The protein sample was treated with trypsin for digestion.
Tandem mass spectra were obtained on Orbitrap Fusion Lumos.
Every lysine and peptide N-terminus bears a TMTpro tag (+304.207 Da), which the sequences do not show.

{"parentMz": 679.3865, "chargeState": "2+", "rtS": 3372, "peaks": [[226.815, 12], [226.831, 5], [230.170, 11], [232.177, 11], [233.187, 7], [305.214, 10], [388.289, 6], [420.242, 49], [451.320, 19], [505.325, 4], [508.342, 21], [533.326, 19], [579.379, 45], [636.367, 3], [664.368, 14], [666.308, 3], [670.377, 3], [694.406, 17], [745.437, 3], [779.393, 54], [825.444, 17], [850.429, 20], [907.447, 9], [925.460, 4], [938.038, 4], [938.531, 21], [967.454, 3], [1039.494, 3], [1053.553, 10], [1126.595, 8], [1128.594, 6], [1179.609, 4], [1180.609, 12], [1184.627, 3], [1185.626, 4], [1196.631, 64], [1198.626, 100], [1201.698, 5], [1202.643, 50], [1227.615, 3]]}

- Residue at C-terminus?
  Lysine (K)

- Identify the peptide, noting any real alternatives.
  DIMDAGK (confidence 99%)

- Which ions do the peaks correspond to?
  779.393	b4
420.242	b1
579.379	y3
508.342	y2
938.531	y6
850.429	b5
533.326	b2
451.320	y1
825.444	y5
694.406	y4
664.368	b3
305.214	cleaved tag
907.447	b6
670.377	parent-H2O++
636.367	a3

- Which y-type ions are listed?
  y1, y2, y3, y4, y5 and y6.

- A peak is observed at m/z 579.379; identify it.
  The annotation at m/z 579.379 is y3, which stands for the last 3 residues (AGK), charge 1+.

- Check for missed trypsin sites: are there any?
  No.

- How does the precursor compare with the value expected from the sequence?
  Calc. m/z 679.3857, error +1.2 ppm.